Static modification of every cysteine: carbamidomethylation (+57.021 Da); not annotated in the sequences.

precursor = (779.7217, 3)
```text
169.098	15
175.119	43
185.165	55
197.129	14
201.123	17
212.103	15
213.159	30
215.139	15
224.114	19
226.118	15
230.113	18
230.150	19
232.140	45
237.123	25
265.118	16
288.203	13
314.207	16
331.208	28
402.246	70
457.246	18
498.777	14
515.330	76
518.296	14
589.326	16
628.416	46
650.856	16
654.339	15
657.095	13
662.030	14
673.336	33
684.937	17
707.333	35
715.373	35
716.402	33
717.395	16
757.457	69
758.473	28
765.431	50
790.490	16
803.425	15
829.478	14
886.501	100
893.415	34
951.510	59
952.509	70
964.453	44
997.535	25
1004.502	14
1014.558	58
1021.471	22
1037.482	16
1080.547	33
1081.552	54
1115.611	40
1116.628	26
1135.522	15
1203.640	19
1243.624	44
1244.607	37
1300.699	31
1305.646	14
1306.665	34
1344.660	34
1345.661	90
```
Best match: KAQESYWAGNSTQEELLAVGR [0.99]
PTMs: none; Molecular formula: C101H157N29O35; Precursor mass error: +1.5 ppm; Measured neutral mass: 2336.143 Da; Order not shown by the fragments: K1-E4, S5-Y6
What each peak is:
886.501  y8
515.330  y5
402.246  y4
757.457  y7
1014.558  y9
628.416  y6
232.140  y2
964.453  b8
175.119  y1
1115.611  y10
707.333  b6
893.415  b7
331.208  y3
997.535  y9-NH3
1021.471  b9
457.246  b4
1135.522  b10
498.777  y9-H2O^2

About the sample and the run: The enzyme used for digestion was trypsin. These are HCD spectra acquired on Q Exactive HF.